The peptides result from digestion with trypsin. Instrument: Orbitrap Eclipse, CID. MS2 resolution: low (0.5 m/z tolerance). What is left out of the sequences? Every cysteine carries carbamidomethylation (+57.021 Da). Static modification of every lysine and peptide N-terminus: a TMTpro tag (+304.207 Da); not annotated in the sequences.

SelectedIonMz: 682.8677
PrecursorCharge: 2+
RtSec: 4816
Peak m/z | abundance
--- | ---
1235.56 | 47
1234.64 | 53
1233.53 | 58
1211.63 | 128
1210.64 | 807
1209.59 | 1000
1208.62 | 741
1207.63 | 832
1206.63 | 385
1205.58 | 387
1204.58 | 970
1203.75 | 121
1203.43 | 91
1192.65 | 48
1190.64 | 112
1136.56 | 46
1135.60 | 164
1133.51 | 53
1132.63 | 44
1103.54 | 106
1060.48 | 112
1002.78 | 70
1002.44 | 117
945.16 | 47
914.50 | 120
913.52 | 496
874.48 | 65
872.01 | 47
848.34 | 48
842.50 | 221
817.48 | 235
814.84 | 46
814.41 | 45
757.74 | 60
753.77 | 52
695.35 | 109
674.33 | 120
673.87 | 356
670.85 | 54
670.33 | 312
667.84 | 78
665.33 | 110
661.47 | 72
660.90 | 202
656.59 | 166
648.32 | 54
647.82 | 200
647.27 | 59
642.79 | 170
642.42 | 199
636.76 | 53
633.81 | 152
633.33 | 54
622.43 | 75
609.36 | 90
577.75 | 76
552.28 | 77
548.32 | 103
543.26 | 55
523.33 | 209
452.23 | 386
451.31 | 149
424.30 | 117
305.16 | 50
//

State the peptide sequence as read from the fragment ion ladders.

From precursor m/z 682.8677 and charge 2+, the neutral mass comes to 1363.721 Da.

In the y series, reading runs from the C-terminus and begins at water plus a proton (19.018):
y? 548.32: +529.30 = possibly K(+304.21) + P
y? 695.35: +147.03 = F
y? 842.50: +147.15 = F
y? 913.52: +71.02 = A
How far from the last y ion to MH+? 451.21 = F with the terminal +304.21

b series from the N-terminal end, starting value H+ (1.007):
b1 452.23: +451.22 = F with the terminal +304.21
b2 523.33: +71.10 = A
b3 670.33: +147.00 = F
b4 817.48: +147.15 = F
b5 874.48: +57.00 = G
b6 1002.44: +127.96 = Q
b7 1103.54: +101.10 = T
b8 1190.64: +87.10 = S
Delta mass, final b ion to full peptide (MH+ minus water): 156.08 = R

Matched peptide: FAFFGQTSR. Calculated mass: 1363.721 Da.

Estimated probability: 99%
Interpreted peaks: 913.52 is y8, 452.23 is b1, 673.87 is p-H2O++, 670.33 is b3, 817.48 is b4, 842.50 is y7, 523.33 is b2, 642.42 is a3, 914.50 is y8 isotope, 424.30 is a1, 1002.44 is b6, 1190.64 is b8, 695.35 is y6, 1103.54 is b7, 548.32 is y5, 874.48 is b5